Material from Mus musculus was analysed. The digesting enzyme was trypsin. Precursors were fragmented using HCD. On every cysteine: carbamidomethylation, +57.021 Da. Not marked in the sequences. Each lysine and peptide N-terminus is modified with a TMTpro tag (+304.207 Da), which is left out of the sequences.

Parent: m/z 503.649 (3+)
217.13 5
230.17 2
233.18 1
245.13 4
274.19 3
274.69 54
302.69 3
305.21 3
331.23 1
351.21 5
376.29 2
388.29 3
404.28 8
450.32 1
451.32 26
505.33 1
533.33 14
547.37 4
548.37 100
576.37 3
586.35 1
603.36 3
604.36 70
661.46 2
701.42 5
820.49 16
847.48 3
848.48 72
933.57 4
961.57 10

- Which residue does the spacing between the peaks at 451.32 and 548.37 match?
  Difference 97.05, in line with proline (P) (residue mass 97.05).

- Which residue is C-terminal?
  K = lysine.

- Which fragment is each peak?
  y(1) +K (451.32), y(2) +P (548.37), y(2)(2+) (274.69), y(3) +I (661.46), y(3)(2+) (331.23), b(1) +V (404.28), b(2) +E (533.33), b(3) +A (604.36), b(4) +P (701.42), b(5) +F (848.48), b(6) +I (961.57), b(3)-H2O (586.35), a(1) (376.29), a(2) (505.33), a(3) (576.37), a(5) (820.49), a(6) (933.57), PF-CO internal (217.13), PF internal (245.13), intact tag (305.21)

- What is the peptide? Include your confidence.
  VEAPFIPK, confident

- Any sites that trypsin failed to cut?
  Count: 0.

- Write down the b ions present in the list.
  b1, b2, b3, b4, b5 and b6.

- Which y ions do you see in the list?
  y1, y2 and y3.

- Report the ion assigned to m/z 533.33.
  Peak at m/z 533.33, assigned b(2): the first 2 residues (VE), charge 1+.